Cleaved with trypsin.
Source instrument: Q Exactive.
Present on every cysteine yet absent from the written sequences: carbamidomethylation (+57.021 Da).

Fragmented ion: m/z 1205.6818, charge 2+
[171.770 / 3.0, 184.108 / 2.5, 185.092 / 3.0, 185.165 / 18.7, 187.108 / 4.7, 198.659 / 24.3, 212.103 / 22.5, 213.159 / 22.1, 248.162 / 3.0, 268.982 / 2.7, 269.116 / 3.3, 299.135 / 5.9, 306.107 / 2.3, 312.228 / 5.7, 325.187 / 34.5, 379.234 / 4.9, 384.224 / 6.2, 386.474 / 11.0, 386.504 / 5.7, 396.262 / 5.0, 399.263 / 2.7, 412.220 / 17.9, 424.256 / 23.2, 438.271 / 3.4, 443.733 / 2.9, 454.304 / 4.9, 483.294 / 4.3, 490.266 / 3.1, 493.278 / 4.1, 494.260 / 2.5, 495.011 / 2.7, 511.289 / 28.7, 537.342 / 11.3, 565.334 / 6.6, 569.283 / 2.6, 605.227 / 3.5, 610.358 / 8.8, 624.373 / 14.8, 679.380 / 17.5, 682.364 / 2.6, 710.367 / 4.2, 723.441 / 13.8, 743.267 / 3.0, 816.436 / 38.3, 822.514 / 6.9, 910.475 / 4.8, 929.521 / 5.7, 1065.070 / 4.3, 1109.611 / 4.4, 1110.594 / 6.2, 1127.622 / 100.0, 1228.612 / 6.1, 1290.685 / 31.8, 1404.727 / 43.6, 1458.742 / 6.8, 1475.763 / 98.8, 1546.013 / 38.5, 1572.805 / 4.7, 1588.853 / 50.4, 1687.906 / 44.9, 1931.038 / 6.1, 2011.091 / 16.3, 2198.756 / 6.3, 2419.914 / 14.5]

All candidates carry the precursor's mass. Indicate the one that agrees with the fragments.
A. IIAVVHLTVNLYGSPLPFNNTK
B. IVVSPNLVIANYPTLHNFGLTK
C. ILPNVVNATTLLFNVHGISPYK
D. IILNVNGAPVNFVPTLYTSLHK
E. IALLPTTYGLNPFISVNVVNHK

B, sequence IVVSPNLVIANYPTLHNFGLTK. b and y ions with a match: 1 for A, 17 for B, 3 for C, 1 for D and 0 for E.

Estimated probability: 99%
Fragment matches:
248.162 y(2) +TK
565.334 y(5) +FGL
679.380 y(6) +N
816.436 y(7) +H
929.521 y(8) +L
1127.622 y(10) +PT
1290.685 y(11) +Y
1404.727 y(12) +N
1475.763 y(13) +A
1588.853 y(14) +I
1687.906 y(15) +V
213.159 b(2) +IV
312.228 b(3) +V
399.263 b(4) +S
610.358 b(6) +PN
723.441 b(7) +L
822.514 b(8) +V
1109.611 y(10)-H2O
1110.594 y(10)-NH3
1458.742 y(13)-NH3
185.165 a(2)
184.108 int. PN-CO
185.092 int. SP
187.108 int. VS
212.103 int. PN
299.135 int. SPN
325.187 int. PNL
412.220 int. SPNL
424.256 int. PNLV
537.342 int. PNLVI
710.367 int. PTLHNF